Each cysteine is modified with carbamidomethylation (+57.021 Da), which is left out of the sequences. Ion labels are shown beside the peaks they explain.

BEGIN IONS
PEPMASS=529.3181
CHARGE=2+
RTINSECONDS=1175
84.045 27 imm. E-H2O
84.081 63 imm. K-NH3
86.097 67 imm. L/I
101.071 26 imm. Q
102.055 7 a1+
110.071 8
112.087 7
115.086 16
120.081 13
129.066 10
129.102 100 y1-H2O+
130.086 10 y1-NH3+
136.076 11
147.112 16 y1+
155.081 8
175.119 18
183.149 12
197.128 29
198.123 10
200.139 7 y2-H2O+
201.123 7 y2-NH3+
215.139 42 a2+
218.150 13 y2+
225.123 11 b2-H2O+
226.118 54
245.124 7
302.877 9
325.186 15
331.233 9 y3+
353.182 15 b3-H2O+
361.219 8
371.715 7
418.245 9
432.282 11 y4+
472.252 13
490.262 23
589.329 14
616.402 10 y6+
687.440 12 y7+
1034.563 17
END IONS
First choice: EIQAALTLAK
Estimated probability: 0.99
Mods: none; Mass error: +3.5 ppm; Share of listed intensity explained: 59%; Bonds covered: 6 of 9; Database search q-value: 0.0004; Protein match: 3-hydroxyacyl-CoA dehydrogenase type-2 (Hsd17b10, O08756); Organism: Mus musculus; Measured neutral mass: 1056.622 Da

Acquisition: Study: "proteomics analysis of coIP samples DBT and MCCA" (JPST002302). The sample was obtained from Mus musculus. Recorded for this sample: genotype: wild type; treatment: IgG control pull-down. enzyme=trypsin. The instrument was Q Exactive, and the fragmentation method was HCD.